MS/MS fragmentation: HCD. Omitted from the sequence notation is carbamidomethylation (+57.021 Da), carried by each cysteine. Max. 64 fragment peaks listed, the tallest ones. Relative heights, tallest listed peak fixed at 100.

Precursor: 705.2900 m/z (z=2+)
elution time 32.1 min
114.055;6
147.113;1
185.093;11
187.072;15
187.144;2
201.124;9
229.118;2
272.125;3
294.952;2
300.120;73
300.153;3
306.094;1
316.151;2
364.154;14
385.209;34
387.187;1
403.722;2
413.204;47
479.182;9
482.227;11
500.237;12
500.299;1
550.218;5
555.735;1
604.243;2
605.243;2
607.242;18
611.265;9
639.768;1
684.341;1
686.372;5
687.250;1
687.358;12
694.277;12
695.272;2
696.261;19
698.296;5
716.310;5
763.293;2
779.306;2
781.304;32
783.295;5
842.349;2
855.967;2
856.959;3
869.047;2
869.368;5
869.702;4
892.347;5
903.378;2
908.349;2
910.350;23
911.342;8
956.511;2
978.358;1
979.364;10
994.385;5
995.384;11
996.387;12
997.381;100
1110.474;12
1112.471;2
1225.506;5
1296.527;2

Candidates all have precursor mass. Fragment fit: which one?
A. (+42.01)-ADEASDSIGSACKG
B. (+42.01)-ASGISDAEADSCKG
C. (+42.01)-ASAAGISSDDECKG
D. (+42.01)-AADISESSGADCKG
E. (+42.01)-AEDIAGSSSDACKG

Answer: D
The matched b and y ions number 2 for A, 2 for B, 3 for C, 16 for D and 3 for E.

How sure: 0.90
Assignments: 997.381 -> y10, 300.120 -> b3, 413.204 -> b4, 385.209 -> a4, 781.304 -> y8, 910.350 -> y9, 607.242 -> y6, 187.072 -> AD internal, 500.237 -> b5, 694.277 -> y7, 1110.474 -> y11, 185.093 -> b2, 482.227 -> b5-H2O, 979.364 -> y10-H2O, 611.265 -> b6-H2O, 201.124 -> IS internal, 114.055 -> b1, 1225.506 -> y12, 892.347 -> y9-H2O, 550.218 -> y5, 698.296 -> b7-H2O, 716.310 -> b7, 300.153 -> ADI internal, 272.125 -> a3, 229.118 -> DI internal, 1296.527 -> y13, 763.293 -> y8-H2O, 316.151 -> DIS internal, 842.349 -> b9-H2O, 604.243 -> y12-H2O++, 639.768 -> y13-H2O++, 387.187 -> ADIS internal, 555.735 -> y11++